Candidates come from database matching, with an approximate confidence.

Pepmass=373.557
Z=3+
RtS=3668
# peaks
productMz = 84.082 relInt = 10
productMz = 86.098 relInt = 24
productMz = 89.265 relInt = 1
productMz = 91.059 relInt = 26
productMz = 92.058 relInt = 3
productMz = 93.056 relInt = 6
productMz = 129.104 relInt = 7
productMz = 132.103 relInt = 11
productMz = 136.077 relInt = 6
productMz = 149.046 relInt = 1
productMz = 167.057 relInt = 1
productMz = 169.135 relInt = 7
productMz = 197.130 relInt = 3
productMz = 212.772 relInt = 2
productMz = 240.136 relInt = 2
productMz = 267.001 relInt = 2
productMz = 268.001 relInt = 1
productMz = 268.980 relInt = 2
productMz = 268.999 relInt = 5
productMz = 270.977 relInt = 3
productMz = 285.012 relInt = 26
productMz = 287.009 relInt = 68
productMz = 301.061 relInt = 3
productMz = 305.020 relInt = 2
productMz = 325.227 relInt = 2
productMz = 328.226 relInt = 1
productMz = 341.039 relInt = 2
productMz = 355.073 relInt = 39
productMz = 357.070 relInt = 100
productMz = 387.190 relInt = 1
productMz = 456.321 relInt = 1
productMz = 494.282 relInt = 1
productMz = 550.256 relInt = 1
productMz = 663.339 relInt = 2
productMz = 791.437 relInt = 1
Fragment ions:
ion	m/z
y1	132.103
y3	328.226
y4	456.321
b3	387.190
b4	550.256
b5	663.339
b6	791.437
b8^2+	494.282
b2-H2O	240.136
immonium K-NH3	84.082
immonium L/I	86.098
immonium Y	136.077
Best match: KEEYLKPVL
Reliability: high, 90%
Modified residues: none
Chemical formula: C53H87N11O15
Intensity explained: 16%
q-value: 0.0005
Protein's organism: Homo sapiens
Observed mass: 1117.649 Da
Residues the ladder does not order: K1-E3, P7-V8

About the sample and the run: The sample under study is from Homo sapiens. Sample details: strain: HAP1; material: cultured cells; extract: HLA class I immunopeptides (W6/32 immunoprecipitation). No digest: the peptides were measured without adding a protease. Instrument = Q Exactive HF; fragmentation = HCD.